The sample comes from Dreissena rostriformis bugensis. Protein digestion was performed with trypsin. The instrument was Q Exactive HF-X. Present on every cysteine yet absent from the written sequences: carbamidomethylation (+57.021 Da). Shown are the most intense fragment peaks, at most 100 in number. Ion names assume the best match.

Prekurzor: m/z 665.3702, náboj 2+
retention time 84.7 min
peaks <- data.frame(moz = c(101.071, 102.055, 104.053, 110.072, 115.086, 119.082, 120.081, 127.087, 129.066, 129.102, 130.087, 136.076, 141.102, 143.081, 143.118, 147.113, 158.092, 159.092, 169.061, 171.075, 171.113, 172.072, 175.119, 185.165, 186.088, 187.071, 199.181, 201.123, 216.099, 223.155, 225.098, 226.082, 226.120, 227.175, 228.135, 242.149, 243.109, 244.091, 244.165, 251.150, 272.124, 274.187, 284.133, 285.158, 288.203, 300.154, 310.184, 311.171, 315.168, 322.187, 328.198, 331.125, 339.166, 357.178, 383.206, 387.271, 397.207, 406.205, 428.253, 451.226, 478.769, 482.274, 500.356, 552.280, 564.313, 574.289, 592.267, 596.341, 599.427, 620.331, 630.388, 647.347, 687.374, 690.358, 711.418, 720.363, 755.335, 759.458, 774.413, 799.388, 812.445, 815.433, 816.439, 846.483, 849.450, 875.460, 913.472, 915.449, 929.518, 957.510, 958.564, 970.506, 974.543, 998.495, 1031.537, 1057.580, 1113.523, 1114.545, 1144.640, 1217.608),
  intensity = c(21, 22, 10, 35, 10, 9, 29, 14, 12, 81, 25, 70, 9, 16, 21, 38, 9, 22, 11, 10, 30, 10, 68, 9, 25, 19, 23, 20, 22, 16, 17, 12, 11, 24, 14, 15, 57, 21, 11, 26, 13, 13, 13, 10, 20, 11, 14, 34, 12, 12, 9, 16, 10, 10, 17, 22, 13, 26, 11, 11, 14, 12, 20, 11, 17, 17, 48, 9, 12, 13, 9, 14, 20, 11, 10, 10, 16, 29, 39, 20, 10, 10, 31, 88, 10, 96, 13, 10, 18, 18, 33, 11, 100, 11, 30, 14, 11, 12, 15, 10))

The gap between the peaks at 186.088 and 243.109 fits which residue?
The observed gap, 57.021, agrees with the residue mass of glycine (G), 57.021.

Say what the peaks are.
175.119 y(1), 288.203 y(2), 387.271 y(3), 500.356 y(4), 599.427 y(5), 759.458 y(6), 846.483 y(7), 974.543 y(8), 186.088 b(2), 243.109 b(3), 957.510 y(8)-17, 478.769 y(8)-18^2, 564.313 y(10)-17^2, 169.061 b(2)-17, 225.098 b(3)-18, 226.082 b(3)-17, 339.166 b(4)-17, 158.092 a(2), 285.158 NGL internal, 101.071 imm Q

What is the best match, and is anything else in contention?
1. ANGLQSCVIVIR [99%]

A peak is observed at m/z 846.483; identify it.
The annotation at m/z 846.483 is y(7), which stands for the last 7 residues (SCVIVIR), charge 1+.

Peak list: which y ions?
y1, y2, y3, y4, y5, y6, y7 and y8.

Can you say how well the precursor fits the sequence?
Theoretical m/z 665.3690; mass error +1.8 ppm.